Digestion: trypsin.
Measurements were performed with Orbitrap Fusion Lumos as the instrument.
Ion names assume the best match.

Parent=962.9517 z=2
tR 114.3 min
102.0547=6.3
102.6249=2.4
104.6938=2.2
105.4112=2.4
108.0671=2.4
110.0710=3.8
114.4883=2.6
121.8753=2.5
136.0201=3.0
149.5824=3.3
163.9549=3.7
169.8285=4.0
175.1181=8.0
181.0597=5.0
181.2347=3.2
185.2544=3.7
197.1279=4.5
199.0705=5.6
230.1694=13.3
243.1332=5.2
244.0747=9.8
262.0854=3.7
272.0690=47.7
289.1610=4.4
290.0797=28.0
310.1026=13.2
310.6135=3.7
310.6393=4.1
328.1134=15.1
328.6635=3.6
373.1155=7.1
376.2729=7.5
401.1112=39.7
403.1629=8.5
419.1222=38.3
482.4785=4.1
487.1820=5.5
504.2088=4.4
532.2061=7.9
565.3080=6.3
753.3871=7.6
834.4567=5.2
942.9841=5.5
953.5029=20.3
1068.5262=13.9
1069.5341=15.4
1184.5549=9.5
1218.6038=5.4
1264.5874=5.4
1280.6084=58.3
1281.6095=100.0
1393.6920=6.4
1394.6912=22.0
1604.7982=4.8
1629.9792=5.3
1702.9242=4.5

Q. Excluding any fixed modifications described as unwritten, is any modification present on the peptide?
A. Yes, it has carbamidomethylation on C2.

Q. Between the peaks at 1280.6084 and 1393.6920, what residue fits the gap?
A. Measured gap 113.0836 versus residue mass 113.0841: a match to leucine or isoleucine (L/I).

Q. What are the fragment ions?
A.
  175.1181 y1+ +R
  289.1610 y2+ +N
  565.3080 y4+ +LY
  753.3871 y6+ +ST
  953.5029 y8+ +TV
  1068.5262 y9+ +D
  1280.6084 y11+ +PD
  1393.6920 y12+ +L
  290.0797 b2+ +EC[Carbamidomethyl]
  419.1222 b3+ +E
  532.2061 b4+ +I
  272.0690 b2-H2O+
  401.1112 b3-H2O+
  102.0547 a1+
  262.0854 a2+
  504.2088 a4+
  243.1332 internal-EI
  328.1134 internal-PDD
  403.1629 internal-C[Carbamidomethyl]EI
  1069.5341 y9+ iso1

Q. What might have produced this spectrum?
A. {"EC[Carbamidomethyl]EILPDDTVSTLYNR": 0.99}

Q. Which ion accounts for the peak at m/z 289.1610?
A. m/z 289.1610 is assigned as y2+, that is, the last 2 residues (NR), charge 1+.

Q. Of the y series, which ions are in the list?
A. y1, y2, y4, y6, y8, y9, y11 and y12.

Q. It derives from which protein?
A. 10-formyltetrahydrofolate dehydrogenase (ALDH1L1, A0ABI7XFW3), residues 151 to 166.

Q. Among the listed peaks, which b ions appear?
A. b2, b3 and b4.